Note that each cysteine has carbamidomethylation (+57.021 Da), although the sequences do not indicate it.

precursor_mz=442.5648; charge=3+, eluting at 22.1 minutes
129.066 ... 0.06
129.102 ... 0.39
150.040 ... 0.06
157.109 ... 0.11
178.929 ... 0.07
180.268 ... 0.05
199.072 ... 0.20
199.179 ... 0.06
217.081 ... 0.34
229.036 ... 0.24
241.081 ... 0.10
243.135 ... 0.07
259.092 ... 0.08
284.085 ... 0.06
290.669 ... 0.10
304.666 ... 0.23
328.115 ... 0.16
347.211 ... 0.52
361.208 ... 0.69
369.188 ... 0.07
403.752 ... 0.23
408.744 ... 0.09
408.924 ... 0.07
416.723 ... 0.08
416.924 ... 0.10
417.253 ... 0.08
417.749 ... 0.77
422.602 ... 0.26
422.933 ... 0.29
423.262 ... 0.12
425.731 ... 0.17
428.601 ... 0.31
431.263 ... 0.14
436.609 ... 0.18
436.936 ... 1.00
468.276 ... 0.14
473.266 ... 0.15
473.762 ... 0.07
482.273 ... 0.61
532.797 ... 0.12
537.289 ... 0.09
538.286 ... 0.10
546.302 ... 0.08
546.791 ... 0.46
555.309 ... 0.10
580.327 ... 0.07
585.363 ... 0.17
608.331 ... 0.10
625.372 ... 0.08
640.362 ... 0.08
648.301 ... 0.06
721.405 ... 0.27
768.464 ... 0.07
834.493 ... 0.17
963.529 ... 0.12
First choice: KRDHALLEEQS
P(correct): 0.99
Modifications: none
Monoisotopic mass: 1324.6735 Da
Mass error: -0.7 ppm
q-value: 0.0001
Taxon: Homo sapiens
Matched peaks:
537.29 b4
608.33 b5
304.67 b5(2+)
721.41 b6
361.21 b6(2+)
834.49 b7
417.75 b7(2+)
963.53 b8
482.27 b8(2+)
546.79 b9(2+)
217.08 y2-17
408.74 b7-18(2+)
473.27 b8-18(2+)
473.76 b8-17(2+)
538.29 b9-17(2+)
580.33 a5

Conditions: The sample was sourced from Homo sapiens. Sample details: material: frontal cortex; clinical group: Alzheimer's disease. The enzyme used for digestion was Lys-N. Mass spectrometer Orbitrap Eclipse, fragmentation HCD.